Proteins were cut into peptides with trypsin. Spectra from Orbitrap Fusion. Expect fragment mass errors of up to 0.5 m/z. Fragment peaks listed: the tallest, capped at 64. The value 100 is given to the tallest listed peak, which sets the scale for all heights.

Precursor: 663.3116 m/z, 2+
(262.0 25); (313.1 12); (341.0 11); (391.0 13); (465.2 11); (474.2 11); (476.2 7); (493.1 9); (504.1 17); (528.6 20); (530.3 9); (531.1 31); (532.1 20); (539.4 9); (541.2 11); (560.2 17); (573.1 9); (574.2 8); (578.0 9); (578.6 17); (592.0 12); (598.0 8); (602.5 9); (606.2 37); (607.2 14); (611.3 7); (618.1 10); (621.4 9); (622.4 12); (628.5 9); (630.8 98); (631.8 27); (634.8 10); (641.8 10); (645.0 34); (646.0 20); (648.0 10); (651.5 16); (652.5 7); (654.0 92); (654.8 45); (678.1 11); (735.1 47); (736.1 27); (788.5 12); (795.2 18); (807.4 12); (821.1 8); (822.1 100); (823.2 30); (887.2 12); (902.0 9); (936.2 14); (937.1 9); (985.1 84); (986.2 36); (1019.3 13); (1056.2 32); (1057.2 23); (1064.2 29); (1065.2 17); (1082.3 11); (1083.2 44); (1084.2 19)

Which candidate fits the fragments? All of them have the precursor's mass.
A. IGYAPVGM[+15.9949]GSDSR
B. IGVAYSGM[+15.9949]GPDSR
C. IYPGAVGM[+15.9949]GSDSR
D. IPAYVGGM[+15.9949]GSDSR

B - IGVAYSGM[+15.9949]GPDSR. A count of matched b and y ions gives 4 for A, 17 for B, 4 for C and 3 for D.

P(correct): 99%
Fragment annotation:
| m/z | ion |
|---|---|
| 262.0 | y(2) |
| 531.1 | y(5) |
| 678.1 | y(6) |
| 735.1 | y(7) |
| 822.1 | y(8) |
| 985.1 | y(9) |
| 493.1 | y(9) 2+ |
| 1056.2 | y(10) |
| 528.6 | y(10) 2+ |
| 341.0 | b(4) |
| 504.1 | b(5) |
| 795.2 | b(8) |
| 1064.2 | b(11) |
| 573.1 | b(6)-H2O |
| 476.2 | a(5) |
| 654.0 | precursor-H2O 2+ |
| 736.1 | y(7) 13C |
| 823.2 | y(8) 13C |
| 986.2 | y(9) 13C |
| 1057.2 | y(10) 13C |
| 1065.2 | b(11) 13C |